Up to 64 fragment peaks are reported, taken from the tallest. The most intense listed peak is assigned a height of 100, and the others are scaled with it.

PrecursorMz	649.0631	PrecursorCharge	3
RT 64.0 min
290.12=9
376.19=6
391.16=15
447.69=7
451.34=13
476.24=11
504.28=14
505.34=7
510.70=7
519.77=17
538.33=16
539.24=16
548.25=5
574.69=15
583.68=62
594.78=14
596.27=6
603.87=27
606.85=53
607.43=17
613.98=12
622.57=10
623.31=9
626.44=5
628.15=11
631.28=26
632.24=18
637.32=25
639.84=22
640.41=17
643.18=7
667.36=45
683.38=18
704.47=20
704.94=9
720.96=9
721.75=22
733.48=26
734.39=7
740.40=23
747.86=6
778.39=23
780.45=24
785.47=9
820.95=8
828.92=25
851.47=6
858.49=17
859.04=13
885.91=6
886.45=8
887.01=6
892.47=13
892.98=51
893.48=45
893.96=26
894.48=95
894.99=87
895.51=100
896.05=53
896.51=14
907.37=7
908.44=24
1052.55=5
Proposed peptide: (+304.21)-AEIDK(+304.21)LESK(+304.21) - very strong, 99%
PTMs: a TMTpro tag on the N-terminus, a TMTpro tag on K5 and a TMTpro tag on K9
Calculated monoisotopic mass: 1944.1713 Da
Mass error: -2.0 ppm
Explained intensity: 25%
Cleavages seen: 7 of 8
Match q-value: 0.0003
From protein: SsrA-binding protein (smpB, A0A291Q9N4)
Location: 103-111
Organism: Streptomyces formicae
Residues whose order the peaks leave open: I3-D4
Ions assigned: 376.19 = b1; 391.16 = y4++; 451.34 = y1; 538.33 = y2; 583.68 = b5++; 606.85 = y5++; 639.84 = b6++; 643.18 = precursor-H2O+++; 667.36 = y3; 704.47 = b7++; 720.96 = y7++; 733.48 = b4; 734.39 = b4 isotope; 747.86 = b8++; 780.45 = y4; 785.47 = y8++

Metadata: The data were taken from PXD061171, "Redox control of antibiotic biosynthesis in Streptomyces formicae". Biological source: Streptomyces formicae. Experimental condition: material: whole-cell biomass; medium: SFM agar; time: 5 days growth. Peptides were generated by digestion with trypsin. Spectra from Orbitrap Eclipse, fragmentation method CID. Expect fragment mass errors of up to 0.5 m/z.